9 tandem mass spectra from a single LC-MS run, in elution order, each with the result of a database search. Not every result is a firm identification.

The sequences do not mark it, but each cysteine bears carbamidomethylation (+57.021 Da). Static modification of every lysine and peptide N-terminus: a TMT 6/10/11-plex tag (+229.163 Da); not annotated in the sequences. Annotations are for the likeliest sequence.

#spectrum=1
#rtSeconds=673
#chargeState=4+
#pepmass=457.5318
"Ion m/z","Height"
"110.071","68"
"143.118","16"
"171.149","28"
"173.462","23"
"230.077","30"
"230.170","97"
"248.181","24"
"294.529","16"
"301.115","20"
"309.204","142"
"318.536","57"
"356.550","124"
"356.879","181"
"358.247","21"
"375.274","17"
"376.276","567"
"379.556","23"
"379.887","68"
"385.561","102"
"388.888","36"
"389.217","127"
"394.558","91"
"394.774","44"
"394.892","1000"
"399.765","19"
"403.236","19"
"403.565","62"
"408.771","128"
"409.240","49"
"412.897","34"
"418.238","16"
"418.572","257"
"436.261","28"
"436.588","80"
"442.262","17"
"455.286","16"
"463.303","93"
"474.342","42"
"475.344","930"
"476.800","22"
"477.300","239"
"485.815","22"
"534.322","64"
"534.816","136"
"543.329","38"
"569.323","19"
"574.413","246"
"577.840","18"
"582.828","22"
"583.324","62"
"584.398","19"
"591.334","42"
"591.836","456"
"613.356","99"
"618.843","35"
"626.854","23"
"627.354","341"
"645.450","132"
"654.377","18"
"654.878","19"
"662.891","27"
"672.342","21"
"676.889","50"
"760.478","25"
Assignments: immonium H = 110.071, internal-NN(deam) = 230.077, tag ion = 230.170, internal-NN(deam)A = 301.115, b4^3 = 318.536, b5^3 = 356.550, b2^2 = 358.247, y1 = 376.276, b6^3 = 394.892, b3-H2O^2 = 399.765, b3^2 = 408.771, b7^3 = 418.572, y2 = 475.344, b4^2 = 477.300, b5^2 = 534.322, y3 = 574.413, b6-H2O^2 = 582.828, b6-NH3^2 = 583.324, b6^2 = 591.836, b7-NH3^2 = 618.843, b7^2 = 627.354, y4 = 645.450, b8^2 = 676.889, y5 = 760.478
Top candidate: KQTHNN(deam)AVVK, probable
Bond coverage: 8 of 9 | Order not shown by the fragments: K1-Q2

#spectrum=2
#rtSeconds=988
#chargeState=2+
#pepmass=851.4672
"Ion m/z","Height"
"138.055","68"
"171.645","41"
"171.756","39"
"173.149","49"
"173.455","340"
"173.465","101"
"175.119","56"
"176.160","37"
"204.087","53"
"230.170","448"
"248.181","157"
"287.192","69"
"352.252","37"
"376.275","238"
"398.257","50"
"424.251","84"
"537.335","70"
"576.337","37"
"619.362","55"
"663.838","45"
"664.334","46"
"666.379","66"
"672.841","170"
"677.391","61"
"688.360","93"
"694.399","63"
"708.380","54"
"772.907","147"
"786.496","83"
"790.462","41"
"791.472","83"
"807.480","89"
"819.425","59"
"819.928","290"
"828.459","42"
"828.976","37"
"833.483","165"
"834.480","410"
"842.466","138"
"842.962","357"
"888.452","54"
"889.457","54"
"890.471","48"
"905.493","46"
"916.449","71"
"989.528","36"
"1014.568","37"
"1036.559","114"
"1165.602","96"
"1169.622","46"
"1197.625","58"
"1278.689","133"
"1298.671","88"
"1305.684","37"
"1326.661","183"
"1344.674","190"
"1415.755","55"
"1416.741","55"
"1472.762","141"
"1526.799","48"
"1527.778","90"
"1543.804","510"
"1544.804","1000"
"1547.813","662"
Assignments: tag ion = 230.170, b1 = 287.192, y1 = 376.275, b2 = 424.251, b3 = 537.335, b10^2 = 663.838, b10^2 iso1 = 664.334, b4 = 688.360, y10^2 = 708.380, y5 = 786.496, precursor-H2O^2 = 842.466, precursor-NH3^2 = 842.962, a6 = 888.452, a6 iso1 = 889.457, b6 = 916.449, y7 = 1014.568, y8 = 1165.602, a9 = 1169.622, b9 = 1197.625, y9 = 1278.689, a10 = 1298.671, b10 = 1326.661, y10 = 1415.755
Top candidate: GHLENNPALEK plus a sodium ion in place of a proton (+21.982 Da), site not determined, probable

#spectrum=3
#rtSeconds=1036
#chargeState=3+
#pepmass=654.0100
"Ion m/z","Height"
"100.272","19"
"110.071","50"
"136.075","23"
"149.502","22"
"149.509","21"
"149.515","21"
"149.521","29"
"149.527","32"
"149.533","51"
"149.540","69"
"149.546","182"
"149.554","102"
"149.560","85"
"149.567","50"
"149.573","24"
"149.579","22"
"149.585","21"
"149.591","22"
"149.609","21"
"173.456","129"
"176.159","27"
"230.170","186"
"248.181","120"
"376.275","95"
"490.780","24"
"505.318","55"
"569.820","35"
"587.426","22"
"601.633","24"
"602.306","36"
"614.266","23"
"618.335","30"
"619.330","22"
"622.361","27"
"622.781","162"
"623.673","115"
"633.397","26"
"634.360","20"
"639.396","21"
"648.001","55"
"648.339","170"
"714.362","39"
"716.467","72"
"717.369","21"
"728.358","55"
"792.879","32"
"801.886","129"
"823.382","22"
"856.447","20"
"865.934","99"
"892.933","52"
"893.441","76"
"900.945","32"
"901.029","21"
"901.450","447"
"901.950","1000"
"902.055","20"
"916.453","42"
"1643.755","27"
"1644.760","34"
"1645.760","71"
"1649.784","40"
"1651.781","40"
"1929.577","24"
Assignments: no assignments
Top candidate: unassigned

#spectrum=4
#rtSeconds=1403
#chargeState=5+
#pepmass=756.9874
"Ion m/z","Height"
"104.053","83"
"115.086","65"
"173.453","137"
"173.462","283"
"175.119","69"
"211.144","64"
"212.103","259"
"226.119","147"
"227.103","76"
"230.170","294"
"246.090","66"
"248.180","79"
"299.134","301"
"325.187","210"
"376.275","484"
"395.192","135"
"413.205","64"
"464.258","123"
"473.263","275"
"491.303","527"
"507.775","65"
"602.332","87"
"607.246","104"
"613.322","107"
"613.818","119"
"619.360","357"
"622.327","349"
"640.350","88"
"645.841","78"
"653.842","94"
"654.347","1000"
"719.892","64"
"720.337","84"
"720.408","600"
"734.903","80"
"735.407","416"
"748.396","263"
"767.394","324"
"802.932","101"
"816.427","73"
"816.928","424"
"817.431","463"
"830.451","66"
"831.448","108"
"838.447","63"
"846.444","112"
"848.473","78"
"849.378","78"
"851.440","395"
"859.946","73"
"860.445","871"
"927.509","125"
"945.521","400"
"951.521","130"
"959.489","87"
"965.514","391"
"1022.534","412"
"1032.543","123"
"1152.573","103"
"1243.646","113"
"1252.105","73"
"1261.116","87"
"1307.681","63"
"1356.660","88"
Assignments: immonium M = 104.053, internal-PL = 211.144, internal-PN = 212.103, internal-PQ = 226.119, internal-PE = 227.103, tag ion = 230.170, internal-PNS = 299.134, internal-PLN = 325.187, y1 = 376.275, internal-PEVS = 413.205, y6-H2O^2 = 464.258, y6^2 = 473.263, y2 = 491.303, y7-H2O^2 = 507.775, y3-NH3 = 602.332, b3 = 607.246, y9-H2O^2 = 613.322, y9-NH3^2 = 613.818, y3 = 619.360, y9^2 = 622.327, b7^2 = 654.347, b4 = 720.337, y4 = 720.408, b9^2 = 767.394, b10^2 = 816.928, b10^2 iso1 = 817.431, y5-H2O = 830.451, y5-NH3 = 831.448, y5 = 848.473, b5 = 849.378, b11-H2O^2 = 851.440, b11^2 = 860.445, y6-H2O = 927.509, y6 = 945.521, b13^2 = 965.514, b14^2 = 1022.534, y7 = 1032.543, y9 = 1243.646, b7 = 1307.681
Top candidate: CCGLETKPEVSPLNM(ox)ESEPNSPQTQDK at M+2, probable
Bond coverage: 17 of 26 | Order not shown by the fragments: C1-G3, T6-K7, P8-E9, P12-L13, M15-E18, P19-N20

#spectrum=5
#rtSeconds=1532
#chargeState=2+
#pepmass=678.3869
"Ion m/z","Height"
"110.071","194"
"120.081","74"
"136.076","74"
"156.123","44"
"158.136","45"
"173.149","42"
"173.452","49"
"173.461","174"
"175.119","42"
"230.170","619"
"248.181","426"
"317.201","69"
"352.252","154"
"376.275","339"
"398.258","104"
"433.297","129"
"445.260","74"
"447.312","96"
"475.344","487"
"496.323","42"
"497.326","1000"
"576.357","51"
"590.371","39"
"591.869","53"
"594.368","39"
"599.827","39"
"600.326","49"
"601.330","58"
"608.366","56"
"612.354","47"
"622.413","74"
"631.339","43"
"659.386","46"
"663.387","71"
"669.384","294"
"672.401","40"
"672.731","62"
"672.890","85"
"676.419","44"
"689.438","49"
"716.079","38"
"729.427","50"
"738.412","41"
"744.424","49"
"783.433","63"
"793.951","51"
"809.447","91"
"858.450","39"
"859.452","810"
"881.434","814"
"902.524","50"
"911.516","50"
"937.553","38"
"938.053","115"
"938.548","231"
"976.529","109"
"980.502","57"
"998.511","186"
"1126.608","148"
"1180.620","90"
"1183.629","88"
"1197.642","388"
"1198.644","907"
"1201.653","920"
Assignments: tag ion = 230.170, b1 = 317.201, y1 = 376.275, b2 = 445.260, y2 = 475.344, y3 = 612.354, b3 = 631.339, precursor-H2O^2 = 669.384, b4 = 744.424, b5 = 881.434, y5 = 911.516, b6 = 980.502
Top candidate: SQWLDVK + a sodium ion in place of a proton (+21.982 Da) (site open), probable

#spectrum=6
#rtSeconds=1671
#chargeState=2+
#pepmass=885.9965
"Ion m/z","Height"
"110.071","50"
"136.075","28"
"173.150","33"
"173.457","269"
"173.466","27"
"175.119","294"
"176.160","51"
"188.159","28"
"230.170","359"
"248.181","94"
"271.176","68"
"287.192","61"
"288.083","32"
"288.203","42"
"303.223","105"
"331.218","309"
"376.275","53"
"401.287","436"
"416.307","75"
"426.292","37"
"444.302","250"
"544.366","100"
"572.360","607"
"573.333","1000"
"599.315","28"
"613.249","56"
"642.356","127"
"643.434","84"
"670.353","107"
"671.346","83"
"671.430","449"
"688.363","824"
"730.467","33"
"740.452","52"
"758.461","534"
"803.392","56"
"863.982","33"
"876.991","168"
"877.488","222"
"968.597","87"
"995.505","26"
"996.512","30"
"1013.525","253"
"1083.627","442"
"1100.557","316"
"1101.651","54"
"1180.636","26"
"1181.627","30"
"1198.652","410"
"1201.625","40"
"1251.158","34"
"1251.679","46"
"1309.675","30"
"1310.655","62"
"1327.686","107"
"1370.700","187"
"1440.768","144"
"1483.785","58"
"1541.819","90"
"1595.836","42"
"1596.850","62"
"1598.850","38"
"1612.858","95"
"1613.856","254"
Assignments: y1 = 175.119, tag ion = 230.170, y2-NH3 = 271.176, internal-DN(deam)G = 288.083, y2 = 288.203, a1 = 303.223, b1 = 331.218, y3 = 401.287, a2 = 416.307, b2-H2O = 426.292, b2 = 444.302, a3 = 544.366, b3 = 572.360, y5 = 573.333, internal-PLDN(deam)GD = 613.249, a4 = 643.434, y6-H2O = 670.353, b4 = 671.430, y6 = 688.363, a5 = 730.467, b5-H2O = 740.452, b5 = 758.461, y7 = 803.392, precursor-H2O^2 = 876.991, precursor-NH3^2 = 877.488, b7 = 968.597, y9 = 1013.525, b8 = 1083.627, y10 = 1100.557, b9-H2O = 1180.636, b9-NH3 = 1181.627, b9 = 1198.652, y12-H2O = 1309.675, y12-NH3 = 1310.655, y12 = 1327.686, b11 = 1370.700, y13 = 1440.768, b12 = 1483.785
Top candidate: TLQVSPLDN(deam)GDLIR, confident
Bond coverage: 11 of 13 | Order not shown by the fragments: P6-L7, G10-D11

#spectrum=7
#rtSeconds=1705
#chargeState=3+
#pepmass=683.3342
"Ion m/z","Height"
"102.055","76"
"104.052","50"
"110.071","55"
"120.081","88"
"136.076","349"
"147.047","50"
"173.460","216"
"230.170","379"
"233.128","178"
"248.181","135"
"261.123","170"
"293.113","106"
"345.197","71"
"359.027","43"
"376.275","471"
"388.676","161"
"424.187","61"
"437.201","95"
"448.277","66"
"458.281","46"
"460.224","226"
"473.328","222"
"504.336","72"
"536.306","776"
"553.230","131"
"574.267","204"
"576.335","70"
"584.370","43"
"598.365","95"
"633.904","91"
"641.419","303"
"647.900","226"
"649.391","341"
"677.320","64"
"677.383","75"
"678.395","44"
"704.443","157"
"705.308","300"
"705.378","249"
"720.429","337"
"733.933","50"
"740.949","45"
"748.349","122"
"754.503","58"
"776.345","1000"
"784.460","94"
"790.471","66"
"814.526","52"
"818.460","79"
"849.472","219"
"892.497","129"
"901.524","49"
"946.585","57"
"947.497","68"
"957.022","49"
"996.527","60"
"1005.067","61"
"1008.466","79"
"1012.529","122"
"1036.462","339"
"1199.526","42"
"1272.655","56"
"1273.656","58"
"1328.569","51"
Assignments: immonium E = 102.055, immonium M = 104.052, immonium Y = 136.076, tag ion = 230.170, internal-PY-CO = 233.128, internal-PY = 261.123, internal-YE = 293.113, b1 = 345.197, y1 = 376.275, internal-PYY = 424.187, b2 = 460.224, y2 = 536.306, internal-PYYE = 553.230, b3 = 574.267, y3 = 649.391, b4 = 705.308, y4 = 720.429, a5 = 748.349, b5 = 776.345, y5 = 849.472, a7 = 1008.466, y6 = 1012.529, b7 = 1036.462, b8 = 1199.526, y8 = 1272.655, y8 iso1 = 1273.656, b9 = 1328.569
Top candidate: DN(deam)NMAPYYEALCK, probable
Bond coverage: 11 of 12 | Order not shown by the fragments: P6-Y7

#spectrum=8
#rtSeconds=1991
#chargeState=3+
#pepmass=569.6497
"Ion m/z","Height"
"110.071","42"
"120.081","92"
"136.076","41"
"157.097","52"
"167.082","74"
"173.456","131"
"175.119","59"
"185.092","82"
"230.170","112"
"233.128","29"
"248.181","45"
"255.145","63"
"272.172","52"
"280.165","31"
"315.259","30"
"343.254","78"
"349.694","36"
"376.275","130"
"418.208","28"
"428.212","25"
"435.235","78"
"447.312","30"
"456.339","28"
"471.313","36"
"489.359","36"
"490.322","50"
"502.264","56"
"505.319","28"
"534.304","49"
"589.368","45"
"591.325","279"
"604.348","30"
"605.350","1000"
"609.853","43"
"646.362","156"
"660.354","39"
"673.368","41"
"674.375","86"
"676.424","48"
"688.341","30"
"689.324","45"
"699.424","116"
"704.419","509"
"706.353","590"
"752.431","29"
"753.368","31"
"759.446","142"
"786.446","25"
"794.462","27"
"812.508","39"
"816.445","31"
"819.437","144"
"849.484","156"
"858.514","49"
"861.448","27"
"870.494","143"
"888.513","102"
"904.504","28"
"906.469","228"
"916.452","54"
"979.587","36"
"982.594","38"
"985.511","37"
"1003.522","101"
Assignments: immonium F = 120.081, immonium Y = 136.076, internal-GV = 157.097, internal-PS-H2O = 167.082, y1 = 175.119, internal-PS = 185.092, tag ion = 230.170, y2-NH3 = 255.145, y2 = 272.172, a1 = 315.259, b1 = 343.254, y3-NH3 = 418.208, y3 = 435.235, b2 = 490.322, y9^2 = 502.264, y4 = 534.304, y5 = 591.325, b3 = 605.350, a4 = 676.424, y6-NH3 = 689.324, b4 = 704.419, y6 = 706.353, y7 = 819.437, b6-H2O = 870.494, y8 = 906.469, y9-H2O = 985.511, y9 = 1003.522
Top candidate: LFDVPSLN(deam)GVYPR, confident
Bond coverage: 12 of 12 | Order not shown by the fragments: none

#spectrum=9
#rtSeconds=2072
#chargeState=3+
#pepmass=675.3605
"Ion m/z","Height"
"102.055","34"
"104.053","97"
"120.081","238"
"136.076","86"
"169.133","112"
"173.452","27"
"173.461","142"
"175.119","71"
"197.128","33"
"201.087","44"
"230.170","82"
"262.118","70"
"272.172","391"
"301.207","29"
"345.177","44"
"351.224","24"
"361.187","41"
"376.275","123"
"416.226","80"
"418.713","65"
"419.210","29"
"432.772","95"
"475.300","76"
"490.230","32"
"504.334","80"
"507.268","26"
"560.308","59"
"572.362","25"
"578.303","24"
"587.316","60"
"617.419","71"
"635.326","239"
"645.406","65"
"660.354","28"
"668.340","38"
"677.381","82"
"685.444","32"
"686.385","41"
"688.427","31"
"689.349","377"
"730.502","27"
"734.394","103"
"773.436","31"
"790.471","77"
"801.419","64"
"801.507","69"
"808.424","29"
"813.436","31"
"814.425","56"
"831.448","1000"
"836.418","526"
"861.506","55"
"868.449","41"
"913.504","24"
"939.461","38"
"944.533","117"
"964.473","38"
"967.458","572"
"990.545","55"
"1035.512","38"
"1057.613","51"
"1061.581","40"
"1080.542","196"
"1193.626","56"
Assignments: immonium E = 102.055, immonium M = 104.053, immonium F = 120.081, internal-PV-CO = 169.133, y1 = 175.119, internal-PV = 197.128, tag ion = 230.170, internal-NF = 262.118, b1 = 301.207, y8^2 = 416.226, y4 = 507.268, b3 = 560.308, y5 = 578.303, y6 = 635.326, b4 = 689.349, y7 = 734.394, a5 = 808.424, y8-NH3 = 814.425, y8 = 831.448, b5 = 836.418, a6 = 939.461, y9 = 944.533, b6 = 967.458, y10 = 1057.613, b7 = 1080.542, b8 = 1193.626
Top candidate: AMQEFMILPVGAANFR, confident
Bond coverage: 12 of 15 | Order not shown by the fragments: M2-Q3, A13-F15

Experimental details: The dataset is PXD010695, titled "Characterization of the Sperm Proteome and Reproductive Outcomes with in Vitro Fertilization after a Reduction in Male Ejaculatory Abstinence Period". This sample is of Homo sapiens origin. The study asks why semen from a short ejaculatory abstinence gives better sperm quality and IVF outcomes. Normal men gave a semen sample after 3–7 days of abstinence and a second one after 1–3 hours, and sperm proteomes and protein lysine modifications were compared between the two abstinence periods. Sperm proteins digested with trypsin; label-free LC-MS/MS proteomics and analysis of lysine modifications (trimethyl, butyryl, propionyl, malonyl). Sample details: material: sperm from semen; clinical group: normal. Enzymatic digestion was performed using trypsin. Instrument = Orbitrap Fusion; fragmentation = HCD.